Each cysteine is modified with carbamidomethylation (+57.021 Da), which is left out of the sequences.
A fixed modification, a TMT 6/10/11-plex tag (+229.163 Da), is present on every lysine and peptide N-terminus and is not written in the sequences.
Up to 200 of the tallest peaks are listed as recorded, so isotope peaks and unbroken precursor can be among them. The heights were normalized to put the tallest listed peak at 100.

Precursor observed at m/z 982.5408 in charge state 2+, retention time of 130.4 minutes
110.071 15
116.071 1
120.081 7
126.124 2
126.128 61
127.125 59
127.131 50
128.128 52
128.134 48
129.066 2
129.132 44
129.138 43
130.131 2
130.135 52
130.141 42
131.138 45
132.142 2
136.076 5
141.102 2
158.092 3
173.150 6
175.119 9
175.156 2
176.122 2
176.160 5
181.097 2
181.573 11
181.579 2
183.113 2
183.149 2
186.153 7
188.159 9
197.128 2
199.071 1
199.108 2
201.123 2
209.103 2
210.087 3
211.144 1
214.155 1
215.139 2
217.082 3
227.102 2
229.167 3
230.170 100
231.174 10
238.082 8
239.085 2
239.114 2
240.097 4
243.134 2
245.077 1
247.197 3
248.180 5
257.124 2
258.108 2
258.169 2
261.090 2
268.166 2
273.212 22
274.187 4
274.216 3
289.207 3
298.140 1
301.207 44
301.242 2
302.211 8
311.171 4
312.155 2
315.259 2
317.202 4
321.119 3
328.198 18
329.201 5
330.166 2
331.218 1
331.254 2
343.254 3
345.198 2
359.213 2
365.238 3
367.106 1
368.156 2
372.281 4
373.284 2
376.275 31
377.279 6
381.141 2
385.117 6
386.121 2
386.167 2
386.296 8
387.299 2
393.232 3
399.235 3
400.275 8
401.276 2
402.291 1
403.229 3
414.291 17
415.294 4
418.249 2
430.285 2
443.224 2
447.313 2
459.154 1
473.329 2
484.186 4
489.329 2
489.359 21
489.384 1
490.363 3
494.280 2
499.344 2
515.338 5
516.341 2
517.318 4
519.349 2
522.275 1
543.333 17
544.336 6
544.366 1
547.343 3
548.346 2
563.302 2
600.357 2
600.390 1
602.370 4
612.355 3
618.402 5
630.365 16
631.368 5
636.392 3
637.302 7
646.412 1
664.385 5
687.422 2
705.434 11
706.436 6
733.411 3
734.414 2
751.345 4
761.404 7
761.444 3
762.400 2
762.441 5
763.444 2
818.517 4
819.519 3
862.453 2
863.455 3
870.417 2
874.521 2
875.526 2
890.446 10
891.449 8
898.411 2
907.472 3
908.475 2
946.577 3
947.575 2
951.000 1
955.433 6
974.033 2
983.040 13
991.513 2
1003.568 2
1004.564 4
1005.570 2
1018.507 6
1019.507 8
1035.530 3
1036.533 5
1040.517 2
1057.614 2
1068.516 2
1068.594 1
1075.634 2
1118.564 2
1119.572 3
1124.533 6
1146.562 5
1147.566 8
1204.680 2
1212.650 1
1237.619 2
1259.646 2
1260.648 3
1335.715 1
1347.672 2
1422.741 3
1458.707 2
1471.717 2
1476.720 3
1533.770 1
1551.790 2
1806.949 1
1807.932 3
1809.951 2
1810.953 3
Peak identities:
mz,ion
376.275,y1
489.359,y2
618.402,y3
705.434,y4
818.517,y5
946.577,y6
301.207,b1
414.291,b2
543.333,b3
630.365,b4
761.404,b5
890.446,b6
1018.507,b7
1146.562,b8
1259.646,b9
600.390,y3-18
687.422,y4-18
1057.614,y7-17
1533.770,y11-17
612.355,b4-18
1458.707,b11-17
273.212,a1
386.296,a2
515.338,a3
602.370,a4
733.411,a5
862.453,a6
1118.564,a8
974.033,p-17^2
312.155,int IES-18
330.166,int IES
368.156,int EQQ-18
386.167,int EQQ
230.170,tag ion
126.124,reporter ion
126.128,reporter ion
127.125,reporter ion
127.131,reporter ion
128.128,reporter ion
128.134,reporter ion
129.132,reporter ion
129.138,reporter ion
130.131,reporter ion
130.135,reporter ion
130.141,reporter ion
131.138,reporter ion
132.142,reporter ion 13C
231.174,tag ion 13C
274.216,a1 13C
302.211,b1 13C
377.279,y1 13C
387.299,a2 13C
415.294,b2 13C
490.363,y2 13C
516.341,a3 13C
544.336,b3 13C
631.368,b4 13C
706.436,y4 13C
734.414,a5 13C
819.519,y5 13C
891.449,b6 13C
947.575,y6 13C
Putative peptide: AIESMEQQLSELK
P(correct): 99%
Theoretical neutral mass: 1963.0702 Da
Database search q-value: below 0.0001
Protein's organism: Mus musculus
Order not shown by the fragments: none

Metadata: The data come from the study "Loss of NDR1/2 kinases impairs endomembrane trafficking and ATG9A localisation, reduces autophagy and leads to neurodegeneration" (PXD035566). Taxonomy: Mus musculus. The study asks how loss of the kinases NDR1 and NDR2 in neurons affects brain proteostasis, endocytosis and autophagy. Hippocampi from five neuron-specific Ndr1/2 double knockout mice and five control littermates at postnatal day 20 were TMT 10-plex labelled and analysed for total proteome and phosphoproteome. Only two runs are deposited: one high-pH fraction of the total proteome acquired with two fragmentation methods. Conditions of this sample: strain: C57BL/6J background; material: hippocampus; time: postnatal day 20; extract: total proteome (phospho-enrichment flow-through), high-pH reversed-phase fraction; tmt mix: 5 control and 5 Ndr1/2 double knockout hippocampi; fraction: high-pH fraction 4. enzyme=trypsin. Instrument: Orbitrap Eclipse; fragmentation: HCD.